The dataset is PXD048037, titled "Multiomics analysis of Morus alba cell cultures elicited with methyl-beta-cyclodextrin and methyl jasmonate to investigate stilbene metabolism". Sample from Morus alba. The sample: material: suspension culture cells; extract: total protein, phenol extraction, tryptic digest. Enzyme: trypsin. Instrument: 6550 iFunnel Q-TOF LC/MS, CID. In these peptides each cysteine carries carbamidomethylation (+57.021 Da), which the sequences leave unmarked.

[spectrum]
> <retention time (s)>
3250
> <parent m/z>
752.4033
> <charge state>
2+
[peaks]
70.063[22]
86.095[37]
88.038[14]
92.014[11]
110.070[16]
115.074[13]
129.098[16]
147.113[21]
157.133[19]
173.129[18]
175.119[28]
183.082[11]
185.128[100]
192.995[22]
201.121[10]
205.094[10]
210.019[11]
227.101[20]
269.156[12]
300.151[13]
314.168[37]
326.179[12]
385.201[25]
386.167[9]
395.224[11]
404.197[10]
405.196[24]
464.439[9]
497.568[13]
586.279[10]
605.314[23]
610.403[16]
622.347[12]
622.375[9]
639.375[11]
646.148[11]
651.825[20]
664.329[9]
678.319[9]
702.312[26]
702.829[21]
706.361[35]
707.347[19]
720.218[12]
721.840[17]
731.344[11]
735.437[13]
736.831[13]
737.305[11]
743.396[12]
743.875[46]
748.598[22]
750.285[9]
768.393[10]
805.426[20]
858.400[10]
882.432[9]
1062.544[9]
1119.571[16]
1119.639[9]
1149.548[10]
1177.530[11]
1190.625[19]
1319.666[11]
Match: LAEANSLVTSIEEK - secure
Mass error: +6.1 ppm; Source protein: Nuclear matrix constituent protein 1-like protein (L484_009144, W9R5Q2); Position in protein: 181-194; Precursor neutral mass: 1502.792 Da; Residues whose order the peaks leave open: L1-A2, N5-S6, S10-I11
Peak identities: 86.095 is imm. L/I, 147.113 is y1, 157.133 is a2, 173.129 is internal SL-CO, 185.128 is b2, 201.121 is internal SL, 314.168 is b3, 385.201 is b4, 386.167 is internal AEAN, 405.196 is y3, 586.279 is b6, 605.314 is y5, 651.825 is y12-NH3^2+, 706.361 is y6, 743.396 is precursor-H2O^2+, 743.875 is precursor-NH3^2+, 805.426 is y7, 1119.571 is y10, 1190.625 is y11, 1319.666 is y12